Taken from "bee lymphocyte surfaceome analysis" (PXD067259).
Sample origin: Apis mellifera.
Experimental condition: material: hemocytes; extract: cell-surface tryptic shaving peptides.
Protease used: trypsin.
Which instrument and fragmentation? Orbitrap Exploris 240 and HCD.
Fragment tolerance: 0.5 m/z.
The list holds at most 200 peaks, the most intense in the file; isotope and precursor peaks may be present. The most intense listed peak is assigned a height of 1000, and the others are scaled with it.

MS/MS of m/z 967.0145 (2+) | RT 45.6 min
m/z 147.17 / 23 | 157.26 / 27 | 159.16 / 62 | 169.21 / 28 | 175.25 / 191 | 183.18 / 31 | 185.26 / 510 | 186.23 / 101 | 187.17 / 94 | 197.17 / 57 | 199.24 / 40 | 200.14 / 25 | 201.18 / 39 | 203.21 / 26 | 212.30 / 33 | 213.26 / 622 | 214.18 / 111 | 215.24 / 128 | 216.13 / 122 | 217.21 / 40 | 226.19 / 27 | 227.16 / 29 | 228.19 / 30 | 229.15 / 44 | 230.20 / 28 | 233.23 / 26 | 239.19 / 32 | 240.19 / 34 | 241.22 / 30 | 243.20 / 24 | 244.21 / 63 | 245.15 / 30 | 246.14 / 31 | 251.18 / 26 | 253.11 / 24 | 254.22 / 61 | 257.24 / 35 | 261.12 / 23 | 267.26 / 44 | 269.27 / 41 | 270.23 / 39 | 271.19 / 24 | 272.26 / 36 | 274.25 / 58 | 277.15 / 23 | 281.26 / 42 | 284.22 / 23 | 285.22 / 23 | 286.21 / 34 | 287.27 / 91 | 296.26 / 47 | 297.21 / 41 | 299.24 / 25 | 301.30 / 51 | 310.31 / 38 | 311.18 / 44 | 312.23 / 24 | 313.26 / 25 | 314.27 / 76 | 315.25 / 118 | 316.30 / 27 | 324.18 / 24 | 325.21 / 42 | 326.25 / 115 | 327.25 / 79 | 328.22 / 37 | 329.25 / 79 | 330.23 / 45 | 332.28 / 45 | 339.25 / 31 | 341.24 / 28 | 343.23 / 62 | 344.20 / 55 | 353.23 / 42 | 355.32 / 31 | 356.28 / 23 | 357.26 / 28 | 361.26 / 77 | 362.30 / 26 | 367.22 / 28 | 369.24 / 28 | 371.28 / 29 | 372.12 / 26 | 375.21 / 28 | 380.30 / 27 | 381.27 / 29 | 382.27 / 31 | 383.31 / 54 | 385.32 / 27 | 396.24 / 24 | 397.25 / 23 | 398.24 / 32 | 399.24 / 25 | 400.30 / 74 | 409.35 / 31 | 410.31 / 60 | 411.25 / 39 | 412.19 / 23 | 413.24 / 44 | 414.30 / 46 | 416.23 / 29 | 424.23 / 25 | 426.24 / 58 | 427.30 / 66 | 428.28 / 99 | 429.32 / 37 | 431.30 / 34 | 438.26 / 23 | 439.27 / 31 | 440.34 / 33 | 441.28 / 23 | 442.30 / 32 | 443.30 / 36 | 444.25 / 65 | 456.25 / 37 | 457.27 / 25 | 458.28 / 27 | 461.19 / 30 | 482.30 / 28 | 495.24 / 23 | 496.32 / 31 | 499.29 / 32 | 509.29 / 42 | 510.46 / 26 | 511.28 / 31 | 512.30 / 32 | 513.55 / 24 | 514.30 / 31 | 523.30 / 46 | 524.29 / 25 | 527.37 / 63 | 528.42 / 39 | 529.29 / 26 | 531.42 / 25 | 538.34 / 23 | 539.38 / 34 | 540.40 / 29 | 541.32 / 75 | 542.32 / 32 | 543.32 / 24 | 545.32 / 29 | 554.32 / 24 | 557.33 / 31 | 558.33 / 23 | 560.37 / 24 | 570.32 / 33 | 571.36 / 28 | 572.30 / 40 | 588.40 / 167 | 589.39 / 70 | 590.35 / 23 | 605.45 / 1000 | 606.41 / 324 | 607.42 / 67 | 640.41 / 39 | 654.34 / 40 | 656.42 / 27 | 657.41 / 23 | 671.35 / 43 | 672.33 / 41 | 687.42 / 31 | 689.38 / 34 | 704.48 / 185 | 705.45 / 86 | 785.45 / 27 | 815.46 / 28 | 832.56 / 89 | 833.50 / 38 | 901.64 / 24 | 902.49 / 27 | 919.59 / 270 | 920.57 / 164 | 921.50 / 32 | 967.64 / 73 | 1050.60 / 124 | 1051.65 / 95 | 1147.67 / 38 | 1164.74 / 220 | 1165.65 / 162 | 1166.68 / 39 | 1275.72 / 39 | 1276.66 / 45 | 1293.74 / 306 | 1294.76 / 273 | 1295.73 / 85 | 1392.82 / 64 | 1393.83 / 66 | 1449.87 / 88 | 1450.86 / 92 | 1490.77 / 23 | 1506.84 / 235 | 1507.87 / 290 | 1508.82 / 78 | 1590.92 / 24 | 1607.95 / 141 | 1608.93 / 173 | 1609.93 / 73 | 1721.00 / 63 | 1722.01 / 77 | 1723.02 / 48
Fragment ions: 175.25 y1, 274.25 y2, 361.26 y3, 605.45 y5, 704.48 y6, 832.56 y7, 919.59 y8, 1050.60 y9, 1164.74 y10, 1293.74 y11, 1392.82 y12, 1449.87 y13, 1506.84 y14, 1607.95 y15, 1721.00 y16, 213.26 b2, 326.25 b3, 427.30 b4, 640.41 b7, 257.24 y2-NH3, 588.40 y5-NH3, 1147.67 y10-NH3, 1275.72 y11-H2O, 1276.66 y11-NH3, 409.35 b4-H2O, 185.26 a2, 362.30 y3 13C, 589.39 y5-NH3 13C, 606.41 y5 13C, 705.45 y6 13C, 833.50 y7 13C, 920.57 y8 13C, 1051.65 y9 13C, 1165.65 y10 13C, 1294.76 y11 13C, 1393.83 y12 13C, 1450.86 y13 13C, 1608.93 y15 13C, 1722.01 y16 13C
Best hit: IVLTGGVENMSQVPFSVR [almost certain]
Mods: none
Calculated monoisotopic mass: 1932.0139 Da
Cleavages seen: 15 of 17
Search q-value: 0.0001
Organism: Apis mellifera
Precursor neutral mass: 1932.014 Da